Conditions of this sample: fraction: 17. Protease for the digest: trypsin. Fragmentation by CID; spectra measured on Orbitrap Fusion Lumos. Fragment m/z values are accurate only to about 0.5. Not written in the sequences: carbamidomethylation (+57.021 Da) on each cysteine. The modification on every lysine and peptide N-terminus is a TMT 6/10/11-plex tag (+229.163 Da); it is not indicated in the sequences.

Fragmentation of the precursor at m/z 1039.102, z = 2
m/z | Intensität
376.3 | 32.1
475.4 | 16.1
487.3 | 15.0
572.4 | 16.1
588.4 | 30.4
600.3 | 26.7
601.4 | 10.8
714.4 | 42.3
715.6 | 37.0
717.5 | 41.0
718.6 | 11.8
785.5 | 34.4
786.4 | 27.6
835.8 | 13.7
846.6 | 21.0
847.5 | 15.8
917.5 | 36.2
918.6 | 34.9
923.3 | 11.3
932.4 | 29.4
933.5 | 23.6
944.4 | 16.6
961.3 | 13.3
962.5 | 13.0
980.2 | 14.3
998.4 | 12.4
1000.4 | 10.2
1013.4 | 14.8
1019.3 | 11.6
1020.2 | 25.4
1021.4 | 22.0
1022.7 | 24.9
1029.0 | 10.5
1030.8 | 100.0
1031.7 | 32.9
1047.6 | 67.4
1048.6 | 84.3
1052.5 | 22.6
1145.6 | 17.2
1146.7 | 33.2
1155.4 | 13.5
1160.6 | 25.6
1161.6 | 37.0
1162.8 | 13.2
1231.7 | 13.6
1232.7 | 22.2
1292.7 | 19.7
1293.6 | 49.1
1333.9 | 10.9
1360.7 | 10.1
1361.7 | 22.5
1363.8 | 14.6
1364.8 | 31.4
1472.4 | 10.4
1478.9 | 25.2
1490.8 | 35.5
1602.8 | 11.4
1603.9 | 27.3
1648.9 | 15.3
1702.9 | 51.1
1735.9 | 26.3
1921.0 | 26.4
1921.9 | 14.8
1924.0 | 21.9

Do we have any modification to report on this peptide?
The answer is no.

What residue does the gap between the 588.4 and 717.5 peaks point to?
The distance between the peaks is 129.1, which fits the residue mass of glutamate (E), 129.0.

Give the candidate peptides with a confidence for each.
1) LSGLNAFDIAEELVK, probability 0.99

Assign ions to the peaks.
376.3 = y1, 475.4 = y2, 588.4 = y3, 717.5 = y4, 846.6 = y5, 917.5 = y6, 1145.6 = y8, 1292.7 = y9, 1363.8 = y10, 487.3 = b3, 600.3 = b4, 714.4 = b5, 785.5 = b6, 932.4 = b7, 1047.6 = b8, 1160.6 = b9, 1231.7 = b10, 1360.7 = b11, 1602.8 = b13, 572.4 = a4, 601.4 = b4 M+1, 718.6 = y4 M+1

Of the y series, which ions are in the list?
y1, y2, y3, y4, y5, y6, y8, y9 and y10.

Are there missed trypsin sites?
There are none.